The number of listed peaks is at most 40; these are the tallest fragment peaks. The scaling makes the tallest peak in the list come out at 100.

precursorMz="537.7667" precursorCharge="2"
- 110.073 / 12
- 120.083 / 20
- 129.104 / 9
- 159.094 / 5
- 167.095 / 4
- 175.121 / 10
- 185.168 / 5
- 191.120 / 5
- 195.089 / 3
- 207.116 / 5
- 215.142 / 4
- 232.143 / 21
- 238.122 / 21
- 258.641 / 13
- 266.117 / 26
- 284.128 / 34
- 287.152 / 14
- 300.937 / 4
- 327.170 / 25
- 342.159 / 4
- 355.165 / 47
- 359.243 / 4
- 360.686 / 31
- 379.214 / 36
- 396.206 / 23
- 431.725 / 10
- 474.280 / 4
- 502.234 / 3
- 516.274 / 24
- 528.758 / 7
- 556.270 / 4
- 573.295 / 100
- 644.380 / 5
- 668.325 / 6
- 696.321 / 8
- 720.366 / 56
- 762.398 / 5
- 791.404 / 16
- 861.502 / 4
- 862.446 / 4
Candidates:
1. (-17.03)-QTAAFGHFGR (prob. 99%)
Mods: cyclisation to pyroglutamate on the N-terminus; Elemental formula: C49H67N15O13; Theoretical neutral mass: 1073.5043 Da; Precursor error: +13.5 ppm; Bonds covered: 8 of 9; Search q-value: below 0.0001; Order not fixed by the main ion series: Q1-T2
Matched peaks:
Imm-H 110.073
Imm-F 120.083
internal GH-CO 167.095
y(1) 175.121
internal GH 195.089
y(2) 232.143
b(3)-H2O 266.117
b(3) 284.128
y(5)++ 287.152
a(4) 327.170
internal FGH 342.159
b(4) 355.165
y(6)++ 360.686
y(3) 379.214
y(7)++ 396.206
y(8)++ 431.725
b(5) 502.234
y(4) 516.274
p-H2O++ 528.758
y(5)-NH3 556.270
y(5) 573.295
a(7) 668.325
b(7) 696.321
y(6) 720.366
y(7) 791.404
y(8) 862.446

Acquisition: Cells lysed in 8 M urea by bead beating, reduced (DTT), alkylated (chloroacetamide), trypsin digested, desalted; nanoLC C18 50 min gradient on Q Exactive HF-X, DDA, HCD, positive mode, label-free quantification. Recorded for this sample: material: bacterial cells; medium: meat simulation medium; time: exponential growth phase. Digestion was done with trypsin. Acquisition details: instrument Q Exactive HF-X, fragmentation HCD.